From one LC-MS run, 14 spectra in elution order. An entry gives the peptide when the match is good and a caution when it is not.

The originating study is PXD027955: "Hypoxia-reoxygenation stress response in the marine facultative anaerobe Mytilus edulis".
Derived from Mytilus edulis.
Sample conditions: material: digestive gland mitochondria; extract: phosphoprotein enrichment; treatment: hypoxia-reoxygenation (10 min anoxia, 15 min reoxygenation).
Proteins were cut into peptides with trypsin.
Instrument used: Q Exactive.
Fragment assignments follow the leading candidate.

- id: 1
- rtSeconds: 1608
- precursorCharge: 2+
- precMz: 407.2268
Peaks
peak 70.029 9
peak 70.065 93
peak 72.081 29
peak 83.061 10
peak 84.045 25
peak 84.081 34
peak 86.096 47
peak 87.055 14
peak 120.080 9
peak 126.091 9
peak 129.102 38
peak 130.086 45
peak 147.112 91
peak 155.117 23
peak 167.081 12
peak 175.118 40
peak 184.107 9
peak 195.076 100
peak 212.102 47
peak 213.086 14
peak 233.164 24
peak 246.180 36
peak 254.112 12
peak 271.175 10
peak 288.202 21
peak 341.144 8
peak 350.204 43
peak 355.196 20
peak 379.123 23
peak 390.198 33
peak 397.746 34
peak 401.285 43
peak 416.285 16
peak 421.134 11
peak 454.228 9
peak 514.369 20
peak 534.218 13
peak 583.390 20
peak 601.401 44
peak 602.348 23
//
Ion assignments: [(147.11, "y1"), (246.18, "y2"), (416.29, "y4"), (602.35, "y6"), (350.20, "y7^2+"), (212.10, "b2"), (129.10, "y1-H2O"), (130.09, "y1-NH3"), (195.08, "b2-NH3"), (87.06, "a1"), (184.11, "a2"), (341.14, "PGEG internal"), (454.23, "PGEGI internal"), (70.07, "imm. P"), (72.08, "imm. V"), (84.05, "imm. E-H2O"), (84.08, "imm. K-NH3"), (86.10, "imm. L/I")]
Assignment: NPGEGIVK
Posterior probability: 0.99
Modified residues: none
Monoisotopic mass: 812.4392 Da
Precursor error: -0.2 ppm
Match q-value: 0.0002
Order taken from the database: G3-E4, G5-I6

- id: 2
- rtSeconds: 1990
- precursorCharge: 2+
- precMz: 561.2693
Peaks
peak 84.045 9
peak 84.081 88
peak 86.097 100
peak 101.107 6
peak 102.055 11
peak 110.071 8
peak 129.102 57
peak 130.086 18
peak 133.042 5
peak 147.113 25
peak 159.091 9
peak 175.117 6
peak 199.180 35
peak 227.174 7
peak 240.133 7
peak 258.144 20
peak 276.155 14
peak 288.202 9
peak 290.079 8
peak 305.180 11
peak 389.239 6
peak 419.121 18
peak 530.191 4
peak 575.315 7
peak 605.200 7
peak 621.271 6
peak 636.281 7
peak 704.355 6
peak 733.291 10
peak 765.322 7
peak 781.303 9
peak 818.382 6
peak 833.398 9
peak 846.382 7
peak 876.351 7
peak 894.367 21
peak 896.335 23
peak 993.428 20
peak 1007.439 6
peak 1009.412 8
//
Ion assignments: [(147.11, "y1"), (276.16, "y2"), (389.24, "y3"), (575.32, "y4"), (704.36, "y5"), (833.40, "y6"), (993.43, "y7"), (733.29, "b5"), (846.38, "b6"), (129.10, "y1-H2O"), (130.09, "y1-NH3"), (258.14, "y2-H2O"), (530.19, "b4-NH3"), (101.11, "a1"), (818.38, "a6"), (290.08, "C[+57.0215]E internal"), (419.12, "C[+57.0215]EE internal"), (605.20, "C[+57.0215]EEW internal"), (84.05, "imm. E-H2O"), (84.08, "imm. K-NH3"), (86.10, "imm. L/I"), (102.06, "imm. E"), (133.04, "imm. C(cam)"), (159.09, "imm. W")]
Assignment: KC[+57.0215]EEWIEK
Posterior probability: 0.99
Modified residues: carbamidomethylation on C2
Monoisotopic mass: 1120.5223 Da
Precursor error: +1.6 ppm
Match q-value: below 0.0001
Order taken from the database: none

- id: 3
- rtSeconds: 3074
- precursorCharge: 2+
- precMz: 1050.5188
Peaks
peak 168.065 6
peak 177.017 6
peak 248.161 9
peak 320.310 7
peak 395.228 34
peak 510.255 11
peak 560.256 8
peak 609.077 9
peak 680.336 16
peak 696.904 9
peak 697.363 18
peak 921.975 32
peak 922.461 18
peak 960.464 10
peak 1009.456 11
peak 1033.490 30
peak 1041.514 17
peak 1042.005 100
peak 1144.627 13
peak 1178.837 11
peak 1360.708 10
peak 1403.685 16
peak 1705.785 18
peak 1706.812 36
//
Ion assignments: [(248.16, "y2"), (395.23, "y3"), (510.26, "y4"), (1403.69, "y14"), (921.98, "y18^2+"), (697.36, "b6"), (680.34, "b6-NH3"), (1041.51, "p-H2O^2+"), (1042.01, "p-NH3^2+")]
Assignment: QEPVSRPPPTSSNGGVDFTK
Posterior probability: 0.90
Modified residues: none
Monoisotopic mass: 2099.0283 Da
Precursor error: -2.5 ppm
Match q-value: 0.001
Order taken from the database: Q1-E2, P3-R6, P7-V16, T19-K20

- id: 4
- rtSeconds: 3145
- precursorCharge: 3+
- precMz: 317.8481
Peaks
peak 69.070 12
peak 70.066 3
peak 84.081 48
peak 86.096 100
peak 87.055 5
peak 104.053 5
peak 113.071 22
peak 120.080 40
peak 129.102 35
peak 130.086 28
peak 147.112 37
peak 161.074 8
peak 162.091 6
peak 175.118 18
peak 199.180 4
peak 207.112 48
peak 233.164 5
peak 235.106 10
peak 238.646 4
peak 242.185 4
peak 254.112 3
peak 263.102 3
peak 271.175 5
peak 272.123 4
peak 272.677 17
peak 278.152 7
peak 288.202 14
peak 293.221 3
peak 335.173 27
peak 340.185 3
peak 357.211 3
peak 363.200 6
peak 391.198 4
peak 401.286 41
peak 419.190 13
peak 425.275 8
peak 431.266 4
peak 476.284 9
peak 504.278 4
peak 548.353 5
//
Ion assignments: [(147.11, "y1"), (278.15, "y2"), (335.17, "y3"), (242.19, "b2"), (357.21, "b3"), (504.28, "b4"), (129.10, "y1-H2O"), (130.09, "y1-NH3"), (340.19, "b3-NH3"), (476.28, "a4"), (235.11, "DF-CO internal"), (263.10, "DF internal"), (391.20, "KDF internal"), (84.08, "imm. K-NH3"), (86.10, "imm. L/I"), (104.05, "imm. M"), (120.08, "imm. F")]
Assignment: IKDFIGMK
Posterior probability: 0.99
Modified residues: none
Monoisotopic mass: 950.5259 Da
Precursor error: -3.6 ppm
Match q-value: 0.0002
Order taken from the database: I1-K2

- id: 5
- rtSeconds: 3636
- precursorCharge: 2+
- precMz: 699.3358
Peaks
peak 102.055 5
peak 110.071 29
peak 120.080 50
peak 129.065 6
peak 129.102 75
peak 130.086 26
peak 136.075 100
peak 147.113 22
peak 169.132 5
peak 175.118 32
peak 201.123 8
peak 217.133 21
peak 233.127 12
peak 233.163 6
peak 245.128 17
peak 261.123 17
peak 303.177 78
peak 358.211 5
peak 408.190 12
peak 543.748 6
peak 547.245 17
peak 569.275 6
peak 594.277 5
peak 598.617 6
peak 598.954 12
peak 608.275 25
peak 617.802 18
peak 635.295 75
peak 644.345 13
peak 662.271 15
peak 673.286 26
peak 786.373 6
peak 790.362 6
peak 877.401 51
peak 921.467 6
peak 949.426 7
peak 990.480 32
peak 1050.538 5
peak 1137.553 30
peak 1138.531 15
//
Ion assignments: [(175.12, "y1"), (303.18, "y2"), (547.25, "y4"), (662.27, "y5"), (790.36, "y6"), (877.40, "y7"), (990.48, "y8"), (1137.55, "y9"), (569.28, "y9^2+"), (617.80, "y10^2+"), (261.12, "b2"), (408.19, "b3"), (233.13, "a2"), (201.12, "LS internal"), (217.13, "PF-CO internal"), (245.13, "PF internal"), (358.21, "PFL internal"), (102.06, "imm. E"), (120.08, "imm. F"), (136.08, "imm. Y")]
Assignment: YPFLSKDEDQR
Posterior probability: 0.99
Modified residues: none
Monoisotopic mass: 1396.6623 Da
Precursor error: -3.8 ppm
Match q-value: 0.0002
Order taken from the database: E8-D9

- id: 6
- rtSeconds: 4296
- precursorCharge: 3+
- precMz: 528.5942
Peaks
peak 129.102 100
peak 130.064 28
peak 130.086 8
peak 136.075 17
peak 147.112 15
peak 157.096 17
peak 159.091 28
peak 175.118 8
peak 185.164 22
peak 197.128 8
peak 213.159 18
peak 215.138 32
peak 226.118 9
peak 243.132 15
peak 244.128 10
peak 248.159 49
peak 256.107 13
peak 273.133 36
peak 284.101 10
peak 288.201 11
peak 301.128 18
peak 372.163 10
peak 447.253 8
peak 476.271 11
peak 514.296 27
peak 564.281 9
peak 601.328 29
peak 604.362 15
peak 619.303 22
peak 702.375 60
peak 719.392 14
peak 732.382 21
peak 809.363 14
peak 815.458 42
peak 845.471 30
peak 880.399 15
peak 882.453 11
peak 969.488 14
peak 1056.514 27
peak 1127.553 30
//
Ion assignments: [(147.11, "y1"), (248.16, "y2"), (476.27, "y4"), (604.36, "y5"), (719.39, "y6"), (882.45, "y7"), (969.49, "y8"), (1056.51, "y9"), (1127.55, "y10"), (564.28, "y10^2+"), (157.10, "b2"), (130.09, "y1-NH3"), (129.10, "a2"), (244.13, "DK internal"), (273.13, "NW-CO internal"), (301.13, "NW internal"), (372.16, "NWA internal"), (136.08, "imm. Y"), (159.09, "imm. W")]
Assignment: GVNWASSYDKLDTK
Posterior probability: 0.99
Modified residues: none
Monoisotopic mass: 1582.7627 Da
Precursor error: -1.2 ppm
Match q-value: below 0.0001
Order taken from the database: G1-V2, N3-W4, L11-D12
Likely interfering peptide: ELLTSPELR (2+, m/z 529.30): y1 175.12, b2 243.13, y2 288.20, y4 514.30, y5 601.33, y6 702.38, y7 815.46

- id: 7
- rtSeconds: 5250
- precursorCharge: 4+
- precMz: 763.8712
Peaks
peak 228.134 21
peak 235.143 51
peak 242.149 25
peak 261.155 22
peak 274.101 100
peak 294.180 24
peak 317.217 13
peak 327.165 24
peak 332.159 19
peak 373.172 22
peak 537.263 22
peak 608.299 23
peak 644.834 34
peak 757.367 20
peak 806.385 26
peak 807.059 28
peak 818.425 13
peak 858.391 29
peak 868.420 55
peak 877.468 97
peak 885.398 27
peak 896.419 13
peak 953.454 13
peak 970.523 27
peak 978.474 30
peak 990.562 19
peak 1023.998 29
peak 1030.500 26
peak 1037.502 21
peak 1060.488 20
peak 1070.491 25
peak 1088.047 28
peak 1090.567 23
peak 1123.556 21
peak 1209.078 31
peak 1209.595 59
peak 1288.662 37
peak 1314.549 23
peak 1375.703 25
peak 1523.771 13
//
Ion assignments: [(877.47, "y8"), (1090.57, "y10"), (1288.66, "y12"), (644.83, "y12^2+"), (1375.70, "y13"), (818.43, "y15^2+"), (858.39, "b9"), (537.26, "y10-NH3^2+"), (327.17, "b4-NH3"), (953.45, "b10-H2O"), (332.16, "FSP internal")]
Assignment: SAGKDVADNLGDNC[+57.0215]IFSPTNVTSEADVKK
Posterior probability: 0.60
Lower-ranked matches: anything else - 0.40

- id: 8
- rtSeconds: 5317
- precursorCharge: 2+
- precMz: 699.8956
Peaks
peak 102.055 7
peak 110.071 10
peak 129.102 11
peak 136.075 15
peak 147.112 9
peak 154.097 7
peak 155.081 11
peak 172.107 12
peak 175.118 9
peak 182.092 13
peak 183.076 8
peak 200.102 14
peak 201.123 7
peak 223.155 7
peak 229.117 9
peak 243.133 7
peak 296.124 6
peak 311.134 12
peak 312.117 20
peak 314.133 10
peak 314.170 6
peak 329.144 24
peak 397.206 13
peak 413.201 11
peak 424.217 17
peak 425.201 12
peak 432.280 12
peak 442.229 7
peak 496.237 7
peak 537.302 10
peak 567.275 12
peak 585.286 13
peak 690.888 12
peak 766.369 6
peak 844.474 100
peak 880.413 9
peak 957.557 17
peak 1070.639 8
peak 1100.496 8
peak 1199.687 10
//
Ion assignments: [(147.11, "y1"), (432.28, "y4"), (844.47, "y8"), (957.56, "y9"), (1070.64, "y10"), (1199.69, "y11"), (200.10, "b2"), (329.14, "b3"), (442.23, "b4"), (129.10, "y1-H2O"), (182.09, "b2-H2O"), (183.08, "b2-NH3"), (311.13, "b3-H2O"), (312.12, "b3-NH3"), (424.22, "b4-H2O"), (425.20, "b4-NH3"), (537.30, "b5-H2O"), (172.11, "a2"), (690.89, "p-H2O^2+"), (201.12, "VT internal"), (229.12, "EV internal"), (243.13, "EL internal"), (296.12, "PSE-H2O internal"), (314.13, "PSE internal"), (314.17, "AEL internal"), (413.20, "PSEV internal"), (585.29, "PSEVTA internal"), (102.06, "imm. E")]
Assignment: QAELLPSEVTALK
Posterior probability: 0.99
Modified residues: none
Monoisotopic mass: 1397.7766 Da
Precursor error: +0.0 ppm
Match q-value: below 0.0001
Order taken from the database: Q1-A2, P6-V9, T10-L12

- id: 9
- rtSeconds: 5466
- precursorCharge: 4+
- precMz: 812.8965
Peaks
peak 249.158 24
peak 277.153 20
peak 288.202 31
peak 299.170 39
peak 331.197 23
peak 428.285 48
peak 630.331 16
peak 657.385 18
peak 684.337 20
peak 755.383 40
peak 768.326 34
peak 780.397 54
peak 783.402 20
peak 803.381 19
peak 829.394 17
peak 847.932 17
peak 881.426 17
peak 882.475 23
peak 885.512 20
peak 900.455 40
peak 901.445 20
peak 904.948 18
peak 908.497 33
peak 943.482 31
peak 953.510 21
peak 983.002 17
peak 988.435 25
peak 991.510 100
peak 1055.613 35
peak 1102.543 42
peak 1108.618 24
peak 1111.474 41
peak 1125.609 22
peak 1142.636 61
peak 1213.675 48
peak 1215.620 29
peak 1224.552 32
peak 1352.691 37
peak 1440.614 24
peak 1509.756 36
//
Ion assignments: [(331.20, "y3"), (780.40, "y7"), (908.50, "y8"), (1108.62, "y10"), (847.93, "y16^2+"), (904.95, "y17^2+"), (829.39, "b7")]
Assignment: DKVDELEEATFYNAADETVTVKPQSHPSK
Posterior probability: 0.90
Modified residues: none
Monoisotopic mass: 3247.5521 Da
Precursor error: +1.5 ppm
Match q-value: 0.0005
Order taken from the database: D1-E7, E8-Y12, A14-V19, T20-V21, P23-H26, P27-K29

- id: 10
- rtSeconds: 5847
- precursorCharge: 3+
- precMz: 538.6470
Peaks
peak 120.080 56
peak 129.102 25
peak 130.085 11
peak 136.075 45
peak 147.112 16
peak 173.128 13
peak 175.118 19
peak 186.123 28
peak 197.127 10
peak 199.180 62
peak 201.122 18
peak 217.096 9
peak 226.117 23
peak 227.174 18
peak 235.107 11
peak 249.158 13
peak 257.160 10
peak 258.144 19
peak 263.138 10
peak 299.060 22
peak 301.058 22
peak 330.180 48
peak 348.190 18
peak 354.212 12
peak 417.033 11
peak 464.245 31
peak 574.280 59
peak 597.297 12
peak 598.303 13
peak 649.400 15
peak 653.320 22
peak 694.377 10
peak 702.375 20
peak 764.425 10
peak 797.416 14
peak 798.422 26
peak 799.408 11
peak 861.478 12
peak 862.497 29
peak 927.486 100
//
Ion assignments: [(147.11, "y1"), (574.28, "y5"), (702.38, "y6"), (927.49, "y8"), (464.25, "y8^2+"), (694.38, "y12^2+"), (227.17, "b2"), (129.10, "y1-H2O"), (130.09, "y1-NH3"), (257.16, "y2-H2O"), (258.14, "y2-NH3"), (199.18, "a2"), (173.13, "SL-CO internal"), (201.12, "SL internal"), (217.10, "FS-H2O internal"), (226.12, "PQ internal"), (235.11, "FS internal"), (330.18, "LFS-H2O internal"), (348.19, "LFS internal"), (354.21, "PQK internal"), (653.32, "PQKPSD internal"), (120.08, "imm. F")]
Assignment: LLFSLLPQKPSDQK
Posterior probability: 0.90
Modified residues: none
Monoisotopic mass: 1612.9188 Da
Precursor error: +0.2 ppm
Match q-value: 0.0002
Order taken from the database: F3-L6, P7-Q8, P10-Q13

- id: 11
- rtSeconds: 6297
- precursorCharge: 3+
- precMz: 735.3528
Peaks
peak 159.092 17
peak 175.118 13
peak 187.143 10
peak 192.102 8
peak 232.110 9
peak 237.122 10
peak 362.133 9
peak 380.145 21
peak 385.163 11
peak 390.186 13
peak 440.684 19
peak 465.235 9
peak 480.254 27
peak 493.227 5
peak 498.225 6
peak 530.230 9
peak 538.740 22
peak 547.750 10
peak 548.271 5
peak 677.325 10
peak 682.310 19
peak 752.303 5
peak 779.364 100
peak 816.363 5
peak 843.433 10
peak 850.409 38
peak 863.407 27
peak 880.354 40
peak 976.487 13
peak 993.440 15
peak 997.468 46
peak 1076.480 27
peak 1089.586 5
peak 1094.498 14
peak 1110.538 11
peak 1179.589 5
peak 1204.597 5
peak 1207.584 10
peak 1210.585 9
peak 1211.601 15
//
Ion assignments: [(175.12, "y1"), (480.25, "y4"), (682.31, "y6"), (779.36, "y7"), (390.19, "y7^2+"), (850.41, "y8"), (997.47, "y9"), (1110.54, "y10"), (1211.60, "y11"), (752.30, "b6"), (880.35, "b7"), (440.68, "b7^2+"), (993.44, "b8"), (1094.50, "b9"), (547.75, "b9^2+"), (1207.58, "b10"), (816.36, "b7-CH4SO"), (1076.48, "b9-H2O"), (538.74, "b9-H2O^2+")]
Assignment: M[+15.9949]FRDEGQLTLFAPSDSAFR
Posterior probability: 0.99
Modified residues: oxidation on M1
Monoisotopic mass: 2203.0368 Da
Precursor error: -0.1 ppm
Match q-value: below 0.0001
Order taken from the database: M1-G6, S14-D15, S16-F18

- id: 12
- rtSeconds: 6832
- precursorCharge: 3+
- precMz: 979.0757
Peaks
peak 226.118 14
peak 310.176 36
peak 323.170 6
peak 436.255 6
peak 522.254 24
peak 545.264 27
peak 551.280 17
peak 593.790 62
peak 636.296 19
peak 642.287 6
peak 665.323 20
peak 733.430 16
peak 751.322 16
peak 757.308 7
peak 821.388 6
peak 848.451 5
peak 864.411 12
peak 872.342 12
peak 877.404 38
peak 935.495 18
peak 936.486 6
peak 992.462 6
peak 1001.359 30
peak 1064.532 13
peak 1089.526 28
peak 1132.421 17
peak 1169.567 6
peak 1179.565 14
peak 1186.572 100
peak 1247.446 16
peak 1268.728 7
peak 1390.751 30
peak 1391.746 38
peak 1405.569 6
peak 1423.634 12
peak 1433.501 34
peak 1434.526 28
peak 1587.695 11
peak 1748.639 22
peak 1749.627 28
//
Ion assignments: [(733.43, "y6"), (848.45, "y7"), (935.50, "y8"), (1064.53, "y9"), (1179.57, "y10"), (1423.63, "y12"), (1001.36, "b9-NH3")]
Assignment: QSSDSHFNDPYAYDEDESDFNLLAR
Posterior probability: 0.90
Modified residues: none
Monoisotopic mass: 2934.2216 Da
Precursor error: -5.6 ppm
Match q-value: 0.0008
Order taken from the database: Q1-Y13, D14-E15, F20-R25
Likely interfering peptide: KPDDWDDEMDGEWEPPQIDNPDYK (3+, m/z 978.74): y2 310.18, y4 522.25, y5 636.30, b5 642.29, y6 751.32, b6 757.31, y7 864.41, b7 872.34, y8 992.46, b9 1132.42, y10 1186.57, b10 1247.45, b14 1748.64

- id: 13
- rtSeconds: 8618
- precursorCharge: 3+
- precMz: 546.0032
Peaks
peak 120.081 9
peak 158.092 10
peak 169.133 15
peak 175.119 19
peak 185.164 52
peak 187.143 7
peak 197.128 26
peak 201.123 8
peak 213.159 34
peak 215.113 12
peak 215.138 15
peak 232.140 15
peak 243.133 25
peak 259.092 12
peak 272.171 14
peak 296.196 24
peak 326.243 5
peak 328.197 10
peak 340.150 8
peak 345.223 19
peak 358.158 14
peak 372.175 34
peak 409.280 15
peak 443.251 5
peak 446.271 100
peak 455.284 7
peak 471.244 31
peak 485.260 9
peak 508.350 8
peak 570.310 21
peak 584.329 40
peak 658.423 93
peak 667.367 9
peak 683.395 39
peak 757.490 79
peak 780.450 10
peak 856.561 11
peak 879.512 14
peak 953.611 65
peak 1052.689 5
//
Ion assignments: [(175.12, "y1"), (232.14, "y2"), (345.22, "y3"), (446.27, "y4"), (658.42, "y6"), (757.49, "y7"), (856.56, "y8"), (953.61, "y9"), (1052.69, "y10"), (213.16, "b2"), (326.24, "b3"), (455.28, "b4"), (584.33, "b5"), (683.40, "b6"), (780.45, "b7"), (879.51, "b8"), (158.09, "y1-NH3"), (215.11, "y2-NH3"), (328.20, "y3-NH3"), (185.16, "a2"), (169.13, "VP-CO internal"), (187.14, "TL-CO internal"), (197.13, "VP internal"), (201.12, "VT internal"), (215.14, "TL internal"), (243.13, "IE internal"), (259.09, "EE internal"), (296.20, "VPV internal"), (340.15, "EEV-H2O internal"), (358.16, "EEV internal"), (372.18, "IEE internal"), (409.28, "PVVL internal"), (471.24, "IEEV internal"), (485.26, "IIEE internal"), (508.35, "PVVLV internal")]
Assignment: VIIEEVPVVLVTLGR
Posterior probability: 0.99
Modified residues: none
Monoisotopic mass: 1634.9971 Da
Precursor error: -5.7 ppm
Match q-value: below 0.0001
Order taken from the database: V1-I2, L10-V11

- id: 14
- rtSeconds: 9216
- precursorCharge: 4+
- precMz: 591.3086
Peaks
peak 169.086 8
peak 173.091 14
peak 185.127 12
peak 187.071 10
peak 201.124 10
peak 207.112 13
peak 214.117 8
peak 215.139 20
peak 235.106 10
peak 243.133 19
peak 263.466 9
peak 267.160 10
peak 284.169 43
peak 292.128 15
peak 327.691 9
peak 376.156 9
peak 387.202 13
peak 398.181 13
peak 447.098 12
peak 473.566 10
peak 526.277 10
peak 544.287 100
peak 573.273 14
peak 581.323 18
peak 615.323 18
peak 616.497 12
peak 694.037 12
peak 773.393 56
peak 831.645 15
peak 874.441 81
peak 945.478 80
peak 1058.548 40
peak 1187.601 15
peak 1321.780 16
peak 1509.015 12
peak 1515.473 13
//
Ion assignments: [(284.17, "y2"), (544.29, "y4"), (615.32, "y5"), (773.39, "y7"), (387.20, "y7^2+"), (874.44, "y8"), (945.48, "y9"), (1187.60, "y11"), (187.07, "b2"), (573.27, "b5"), (526.28, "y4-H2O"), (173.09, "TA internal"), (185.13, "AI internal"), (207.11, "SF-CO internal"), (215.14, "IT internal"), (235.11, "SF internal"), (243.13, "IE internal"), (292.13, "SFG internal"), (398.18, "PYH internal")]
Assignment: ADIWSFGITAIELATGTAPYHK
Posterior probability: 0.90
Modified residues: none
Monoisotopic mass: 2361.2005 Da
Precursor error: +2.0 ppm
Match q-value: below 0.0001
Order taken from the database: A1-D2, I3-S5, F6-I11, E12-L13, G16-T17, P19-Y20, H21-K22